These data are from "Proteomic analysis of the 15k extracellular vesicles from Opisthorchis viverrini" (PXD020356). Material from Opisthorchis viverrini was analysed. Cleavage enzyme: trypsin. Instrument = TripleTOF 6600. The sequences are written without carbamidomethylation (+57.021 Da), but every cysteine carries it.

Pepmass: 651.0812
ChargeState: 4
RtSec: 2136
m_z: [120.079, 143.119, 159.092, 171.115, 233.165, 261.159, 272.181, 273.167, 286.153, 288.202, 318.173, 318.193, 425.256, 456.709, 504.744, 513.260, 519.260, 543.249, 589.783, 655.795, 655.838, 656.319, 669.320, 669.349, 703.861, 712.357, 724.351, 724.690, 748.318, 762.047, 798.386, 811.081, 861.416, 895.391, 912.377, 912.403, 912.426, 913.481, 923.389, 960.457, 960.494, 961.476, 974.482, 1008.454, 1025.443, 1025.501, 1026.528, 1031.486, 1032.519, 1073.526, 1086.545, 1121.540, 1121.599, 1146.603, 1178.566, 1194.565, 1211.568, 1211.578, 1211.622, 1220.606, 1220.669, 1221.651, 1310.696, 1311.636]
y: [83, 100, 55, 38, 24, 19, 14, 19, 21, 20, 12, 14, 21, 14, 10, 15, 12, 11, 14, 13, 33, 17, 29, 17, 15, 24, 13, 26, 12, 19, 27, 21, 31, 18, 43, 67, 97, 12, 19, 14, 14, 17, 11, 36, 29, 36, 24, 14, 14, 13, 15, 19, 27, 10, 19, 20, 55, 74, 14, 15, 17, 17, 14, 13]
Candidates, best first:
1. GIFINDKENFLVWINEEDHIR | firm
Modifications: none | Elemental formula: C119H177N31O35 | Calculated mass: 2600.3023 Da | Order taken from the database: G1-I2, N5-F10, E17-D18, I20-R21
Fragment ions: 143.119 is a2, 912.426 is y7, 120.079 is imm. F, 1211.578 is y9, 159.092 is imm. W, 171.115 is b2, 1025.501 is y8, 655.838 is y10 2+, 669.320 is y5, 798.386 is y6, 724.690 is y17 3+ isotope, 233.165 is int IF-CO, 712.357 is y11 2+, 811.081 is y19 3+, 286.153 is int VW, 425.256 is y3, 1194.565 is y9-NH3, 288.202 is y2, 261.159 is int IF, 762.047 is y18 3+, 1178.566 is b10, 895.391 is y7-NH3, 513.260 is y8 2+, 703.861 is y11-NH3 2+, 456.709 is y7 2+, 724.351 is y17 3+, 504.744 is y8-NH3 2+